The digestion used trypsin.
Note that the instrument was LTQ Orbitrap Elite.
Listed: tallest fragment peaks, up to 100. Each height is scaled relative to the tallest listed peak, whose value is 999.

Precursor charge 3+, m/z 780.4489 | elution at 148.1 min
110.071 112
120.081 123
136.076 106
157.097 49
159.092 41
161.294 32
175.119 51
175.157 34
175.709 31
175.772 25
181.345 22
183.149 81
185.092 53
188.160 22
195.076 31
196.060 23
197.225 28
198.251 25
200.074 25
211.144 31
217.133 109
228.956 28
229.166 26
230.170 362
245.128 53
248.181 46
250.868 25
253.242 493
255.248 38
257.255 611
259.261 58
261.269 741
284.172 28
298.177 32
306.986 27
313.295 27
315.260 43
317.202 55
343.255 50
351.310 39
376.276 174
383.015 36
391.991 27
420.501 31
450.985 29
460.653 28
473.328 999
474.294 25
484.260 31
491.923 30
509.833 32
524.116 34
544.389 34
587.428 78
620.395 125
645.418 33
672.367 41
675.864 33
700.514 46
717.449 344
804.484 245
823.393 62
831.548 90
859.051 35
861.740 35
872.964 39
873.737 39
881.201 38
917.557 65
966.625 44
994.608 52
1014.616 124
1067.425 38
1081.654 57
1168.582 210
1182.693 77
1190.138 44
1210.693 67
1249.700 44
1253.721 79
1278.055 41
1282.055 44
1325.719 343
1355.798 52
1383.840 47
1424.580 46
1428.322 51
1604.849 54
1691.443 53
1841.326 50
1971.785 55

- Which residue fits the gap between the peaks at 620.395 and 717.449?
  The residue mass of proline (P) is 97.053, which matches the gap of 97.054.

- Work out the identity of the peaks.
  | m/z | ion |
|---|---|
| 120.081 | imm. F |
| 136.076 | imm. Y |
| 230.170 | intact tag |
| 298.177 | int. PLS |
| 376.276 | y1 |
| 473.328 | y2 |
| 587.428 | b1 |
| 620.395 | y3 |
| 700.514 | b2 |
| 717.449 | y4 |
| 804.484 | y5 |
| 831.548 | b3 |
| 917.557 | y6 |
| 966.625 | a4 |
| 994.608 | b4 |
| 1014.616 | y7 |
| 1081.654 | b5 |
| 1182.693 | a6 |
| 1210.693 | b6 |
| 1325.719 | b7 |

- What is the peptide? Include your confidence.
  [TMT6plex]-K[TMT6plex]LMYSEDPLSPFPK[TMT6plex]
Certainty: near certain, 99%

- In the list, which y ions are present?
  y1, y2, y3, y4, y5, y6 and y7.